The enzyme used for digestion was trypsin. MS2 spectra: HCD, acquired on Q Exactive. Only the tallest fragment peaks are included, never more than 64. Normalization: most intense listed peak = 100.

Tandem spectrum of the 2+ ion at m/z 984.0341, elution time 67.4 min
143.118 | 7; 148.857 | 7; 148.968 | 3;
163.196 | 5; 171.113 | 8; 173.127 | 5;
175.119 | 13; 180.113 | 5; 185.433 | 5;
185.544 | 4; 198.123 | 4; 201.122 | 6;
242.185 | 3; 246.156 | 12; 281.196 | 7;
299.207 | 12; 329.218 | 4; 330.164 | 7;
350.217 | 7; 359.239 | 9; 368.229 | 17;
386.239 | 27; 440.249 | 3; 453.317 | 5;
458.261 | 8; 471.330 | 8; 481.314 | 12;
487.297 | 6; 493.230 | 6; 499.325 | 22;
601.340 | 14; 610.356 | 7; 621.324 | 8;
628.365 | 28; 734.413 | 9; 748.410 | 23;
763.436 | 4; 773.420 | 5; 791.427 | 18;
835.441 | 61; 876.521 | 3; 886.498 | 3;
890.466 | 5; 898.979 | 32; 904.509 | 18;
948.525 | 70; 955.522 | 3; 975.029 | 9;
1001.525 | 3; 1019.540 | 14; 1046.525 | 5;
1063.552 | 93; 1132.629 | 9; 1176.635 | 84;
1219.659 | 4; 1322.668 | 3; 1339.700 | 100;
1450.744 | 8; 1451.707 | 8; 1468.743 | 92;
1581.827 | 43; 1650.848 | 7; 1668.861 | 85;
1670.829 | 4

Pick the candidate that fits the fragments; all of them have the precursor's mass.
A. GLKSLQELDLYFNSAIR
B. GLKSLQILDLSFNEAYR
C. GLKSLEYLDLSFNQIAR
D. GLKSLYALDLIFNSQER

GLKSLEYLDLSFNQIAR, choice C.

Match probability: 99%
Fragment assignments:
a2	143.12
b2	171.11
internal SL-CO	173.13
y1	175.12
internal SL	201.12
internal LK	242.19
y2	246.16
b3-H2O	281.20
b3	299.21
internal LKS	329.22
internal SLE	330.16
y3	359.24
b4-H2O	368.23
b4	386.24
internal KSLE	458.26
a5	471.33
b5-H2O	481.31
y4	487.30
internal SLEY	493.23
b5	499.33
y5	601.34
b6-H2O	610.36
b6	628.37
y6	748.41
a7	763.44
b7-H2O	773.42
b7	791.43
y7	835.44
a8	876.52
b8-H2O	886.50
y15-NH3 2+	890.47
y15 2+	898.98
b8	904.51
y8	948.53
y16 2+	955.52
p-H2O 2+	975.03
b9-H2O	1001.53
b9	1019.54
y9-NH3	1046.53
y9	1063.55
b10	1132.63
y10	1176.64
b11	1219.66
y11-NH3	1322.67
y11	1339.70
y12-H2O	1450.74
y12-NH3	1451.71
y12	1468.74
y13	1581.83
y14-H2O	1650.85
y14	1668.86